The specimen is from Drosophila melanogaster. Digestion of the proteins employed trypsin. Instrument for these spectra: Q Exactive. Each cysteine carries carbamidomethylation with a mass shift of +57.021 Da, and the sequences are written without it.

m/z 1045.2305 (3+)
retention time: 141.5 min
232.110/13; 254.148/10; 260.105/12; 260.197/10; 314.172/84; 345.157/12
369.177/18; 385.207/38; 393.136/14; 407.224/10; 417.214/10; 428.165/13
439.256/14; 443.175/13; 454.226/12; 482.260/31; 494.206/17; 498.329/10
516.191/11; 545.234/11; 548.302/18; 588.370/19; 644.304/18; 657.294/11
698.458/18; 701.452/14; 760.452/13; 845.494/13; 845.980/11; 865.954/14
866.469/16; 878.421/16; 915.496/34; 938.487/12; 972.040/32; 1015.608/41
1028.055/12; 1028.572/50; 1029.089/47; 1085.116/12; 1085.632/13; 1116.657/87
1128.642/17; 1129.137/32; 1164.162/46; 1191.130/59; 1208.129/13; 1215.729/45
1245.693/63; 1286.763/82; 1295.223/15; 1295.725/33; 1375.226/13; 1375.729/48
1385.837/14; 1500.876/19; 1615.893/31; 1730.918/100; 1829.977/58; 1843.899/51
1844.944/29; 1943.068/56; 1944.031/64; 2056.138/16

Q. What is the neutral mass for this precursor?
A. 3132.670 Da [(m/z − 1.00728) × 3].

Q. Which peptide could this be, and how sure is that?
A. AELACVYASLILVDDDVAVTGEKINTILK 99%

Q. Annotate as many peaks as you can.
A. 232.11 internal CV-CO, 260.11 internal CV, 260.20 y2, 314.17 b3, 345.16 internal LAC, 385.21 b4, 494.21 internal ACVY, 545.23 b5, 588.37 y5, 644.30 b6, 701.45 y6, 865.95 y16 2+, 878.42 b8, 915.50 y17 2+, 972.04 y18 2+, 1015.61 y9, 1028.57 y19 2+, 1085.12 y20 2+, 1116.66 y10, 1128.64 y21 2+, 1129.14 y21 2+ 13C, 1164.16 y22 2+, 1208.13 b23-H2O 2+, 1215.73 y11, 1245.69 y23 2+, 1286.76 y12, 1295.22 y24 2+, 1295.73 y24 2+ 13C, 1375.23 y25 2+, 1385.84 y13, 1500.88 y14, 1615.89 y15, 1730.92 y16, 1829.98 y17, 1943.07 y18, 2056.14 y19